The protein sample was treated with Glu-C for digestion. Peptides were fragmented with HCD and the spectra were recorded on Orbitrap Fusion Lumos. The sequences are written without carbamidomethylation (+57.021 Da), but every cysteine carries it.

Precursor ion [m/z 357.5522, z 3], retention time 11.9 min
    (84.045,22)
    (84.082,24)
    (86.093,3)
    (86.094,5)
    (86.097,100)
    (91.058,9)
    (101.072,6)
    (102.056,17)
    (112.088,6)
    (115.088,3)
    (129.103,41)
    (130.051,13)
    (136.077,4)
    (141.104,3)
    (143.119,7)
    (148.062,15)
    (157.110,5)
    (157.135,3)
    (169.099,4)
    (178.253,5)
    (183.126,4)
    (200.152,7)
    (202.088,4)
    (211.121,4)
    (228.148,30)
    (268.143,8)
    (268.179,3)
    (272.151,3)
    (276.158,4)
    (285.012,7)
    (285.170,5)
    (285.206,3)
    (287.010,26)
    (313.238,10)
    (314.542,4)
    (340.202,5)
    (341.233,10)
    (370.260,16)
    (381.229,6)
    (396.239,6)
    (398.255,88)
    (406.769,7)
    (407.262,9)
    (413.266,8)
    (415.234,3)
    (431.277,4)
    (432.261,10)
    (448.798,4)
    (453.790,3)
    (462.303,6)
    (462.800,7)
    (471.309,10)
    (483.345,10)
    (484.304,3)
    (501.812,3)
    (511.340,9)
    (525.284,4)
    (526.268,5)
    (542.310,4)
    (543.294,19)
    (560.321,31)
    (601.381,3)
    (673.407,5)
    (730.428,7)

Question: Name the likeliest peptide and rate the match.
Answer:
1) RALGLQRKE (99%)

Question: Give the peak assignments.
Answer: 86.097 is imm. L/I | 398.255 is b4 | 560.321 is y4 | 228.148 is b2 | 84.082 is imm. K-NH3 | 84.045 is imm. E-H2O | 543.294 is y4-NH3 | 102.056 is imm. E | 370.260 is a4 | 148.062 is y1 | 130.051 is y1-H2O | 483.345 is a5 | 313.238 is a3 | 341.233 is b3 | 432.261 is y3 | 511.340 is b5 | 413.266 is int QRK | 200.152 is a2 | 730.428 is y6 | 462.303 is b8^2 | 101.072 is imm. Q | 112.088 is imm. R-NH3 | 381.229 is b4-NH3 | 673.407 is y5 | 285.170 is int QR | 542.310 is y4-H2O | 276.158 is y2 | 211.121 is b2-NH3 | 415.234 is y3-NH3 | 453.790 is b8-NH3^2 | 285.206 is int RK | 272.151 is y4-NH3^2

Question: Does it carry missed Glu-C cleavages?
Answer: No site was missed.

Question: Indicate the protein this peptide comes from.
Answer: A-kinase anchor protein 17A (AKAP17A, Q02040), residues 423 to 431.

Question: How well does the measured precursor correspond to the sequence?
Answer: Since the calculated m/z is 357.5525, the error works out to -0.8 ppm.

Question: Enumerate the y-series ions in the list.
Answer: y1, y2, y3, y4, y5 and y6.